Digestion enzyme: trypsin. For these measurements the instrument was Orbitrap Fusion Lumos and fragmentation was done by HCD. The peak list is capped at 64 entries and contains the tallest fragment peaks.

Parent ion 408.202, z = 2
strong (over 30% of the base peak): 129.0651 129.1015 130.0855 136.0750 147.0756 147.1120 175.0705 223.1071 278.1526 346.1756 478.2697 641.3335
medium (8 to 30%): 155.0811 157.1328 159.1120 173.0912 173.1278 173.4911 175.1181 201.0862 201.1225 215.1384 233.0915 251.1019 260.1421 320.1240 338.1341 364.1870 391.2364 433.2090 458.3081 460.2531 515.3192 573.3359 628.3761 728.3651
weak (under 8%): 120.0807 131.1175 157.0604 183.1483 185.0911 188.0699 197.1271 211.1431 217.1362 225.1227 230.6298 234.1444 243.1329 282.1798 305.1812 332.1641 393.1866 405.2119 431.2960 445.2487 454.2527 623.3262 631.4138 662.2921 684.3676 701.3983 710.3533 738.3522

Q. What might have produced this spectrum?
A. SSYSLMK
Reliability: firm, 99%

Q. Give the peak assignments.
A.
| m/z | ion |
|---|---|
| 129.1015 | y1-H2O |
| 130.0855 | y1-NH3 |
| 136.0750 | Imm-Y |
| 147.0756 | a2 |
| 147.1120 | y1 |
| 157.0604 | b2-H2O |
| 173.1278 | int. SL-CO |
| 175.0705 | b2 |
| 201.1225 | int. SL |
| 223.1071 | int. SY-CO |
| 230.6298 | y4-H2O 2+ |
| 233.0915 | int. SY-H2O |
| 251.1019 | int. SY |
| 260.1421 | y2-H2O |
| 278.1526 | y2 |
| 320.1240 | b3-H2O |
| 332.1641 | int. SLM |
| 338.1341 | b3 |
| 346.1756 | int. YSL-H2O |
| 364.1870 | int. YSL |
| 391.2364 | y3 |
| 460.2531 | y4-H2O |
| 478.2697 | y4 |
| 623.3262 | y5-H2O |
| 641.3335 | y5 |
| 710.3533 | y6-H2O |
| 728.3651 | y6 |

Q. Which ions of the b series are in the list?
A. b2 and b3.

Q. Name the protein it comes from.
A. Macrophage mannose receptor 1 (Mrc1, Q61830), residues 1104 to 1110.